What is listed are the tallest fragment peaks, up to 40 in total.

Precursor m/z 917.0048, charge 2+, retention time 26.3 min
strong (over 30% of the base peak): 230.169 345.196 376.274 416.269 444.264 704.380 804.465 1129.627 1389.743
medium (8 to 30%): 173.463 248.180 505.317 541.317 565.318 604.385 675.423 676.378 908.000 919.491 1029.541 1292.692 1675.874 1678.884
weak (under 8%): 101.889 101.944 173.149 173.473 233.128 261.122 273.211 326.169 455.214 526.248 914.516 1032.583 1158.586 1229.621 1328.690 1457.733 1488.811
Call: (+229.16)-DVPYPLDEAVEK(+229.16)
Conf.: 99%
Mods: a TMT 6/10/11-plex tag on the N-terminus and a TMT 6/10/11-plex tag on K12 | Elemental formula: C78[13C]8H135N15[15N]2O26 | Intensity explained: 90% | Backbone bonds with an ion: 11 of 11 | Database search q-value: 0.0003 | Observed mass: 1831.995 Da | Residues the ladder does not order: none
Ion assignments: 345.196 = b1, 444.264 = b2, 1389.743 = y10, 1129.627 = y8, 416.269 = a2, 704.380 = b4, 230.169 = intact tag, 376.274 = y1, 804.465 = y5, 505.317 = y2, 1029.541 = b7, 541.317 = b3, 675.423 = y4, 919.491 = y6, 604.385 = y3, 908.000 = prec-H2O^2, 1292.692 = y9, 565.318 = y8^2, 1488.811 = y11, 326.169 = internal PLD, 1158.586 = b8, 1457.733 = b11, 1032.583 = y7, 1328.690 = b10, 1229.621 = b9, 914.516 = b6, 526.248 = internal PLDEA, 455.214 = internal PLDE, 261.122 = internal PY, 233.128 = internal PY-CO

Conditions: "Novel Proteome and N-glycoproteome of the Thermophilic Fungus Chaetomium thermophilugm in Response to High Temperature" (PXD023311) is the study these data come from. Source species: Thermochaetoides thermophila. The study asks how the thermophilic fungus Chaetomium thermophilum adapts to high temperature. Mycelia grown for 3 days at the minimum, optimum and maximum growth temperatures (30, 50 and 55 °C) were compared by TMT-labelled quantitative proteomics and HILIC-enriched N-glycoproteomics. Experimental condition: strain: CGMCC 3.17990; material: mycelium; medium: CCM medium; time: 3 days growth; temperature: 30, 50 and 55 °C mixed in one TMT set; fraction: 6. Protease: trypsin. Run on Q Exactive Plus, fragmented with HCD.